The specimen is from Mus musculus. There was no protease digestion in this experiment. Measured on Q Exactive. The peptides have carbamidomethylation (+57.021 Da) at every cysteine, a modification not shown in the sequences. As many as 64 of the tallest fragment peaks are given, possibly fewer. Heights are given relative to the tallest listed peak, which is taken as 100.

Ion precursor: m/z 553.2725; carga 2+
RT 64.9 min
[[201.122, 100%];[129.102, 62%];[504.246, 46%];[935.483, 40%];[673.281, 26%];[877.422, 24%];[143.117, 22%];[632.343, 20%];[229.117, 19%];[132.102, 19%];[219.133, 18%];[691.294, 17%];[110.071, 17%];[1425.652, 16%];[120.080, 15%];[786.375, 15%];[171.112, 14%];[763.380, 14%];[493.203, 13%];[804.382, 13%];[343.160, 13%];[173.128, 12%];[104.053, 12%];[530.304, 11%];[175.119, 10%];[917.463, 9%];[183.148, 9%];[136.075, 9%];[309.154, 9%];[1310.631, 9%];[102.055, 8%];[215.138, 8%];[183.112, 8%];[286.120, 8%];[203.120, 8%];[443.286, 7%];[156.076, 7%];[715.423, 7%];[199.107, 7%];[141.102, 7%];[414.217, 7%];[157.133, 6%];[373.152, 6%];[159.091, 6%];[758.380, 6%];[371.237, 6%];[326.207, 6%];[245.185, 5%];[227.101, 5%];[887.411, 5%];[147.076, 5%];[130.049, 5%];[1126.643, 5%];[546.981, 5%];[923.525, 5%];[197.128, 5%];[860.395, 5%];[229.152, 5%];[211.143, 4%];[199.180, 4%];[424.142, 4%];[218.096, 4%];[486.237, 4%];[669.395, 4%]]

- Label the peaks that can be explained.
  132.10,y(1)
219.13,y(2)
504.25,y(5)
632.34,y(6)
763.38,y(7)
877.42,y(8)
229.12,b(2)
343.16,b(3)
887.41,b(8)
486.24,y(5)-H2O
860.40,y(8)-NH3
201.12,a(2)
286.12,internal PGM
373.15,internal PGMS
414.22,internal MKPG
104.05,immonium M

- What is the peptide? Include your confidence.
  DLNMKPGMSL
Confidence: 99%
Lower-ranked matches: -

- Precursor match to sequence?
  Against the calculated m/z of 553.2727, the error is -0.3 ppm.

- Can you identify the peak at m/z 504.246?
  Identity of m/z 504.246: y(5) - the last 5 residues (PGMSL), charge 1+.

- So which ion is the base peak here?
  At m/z 201.122: a(2), corresponding to the first 2 residues (DL), charge 1+, minus CO.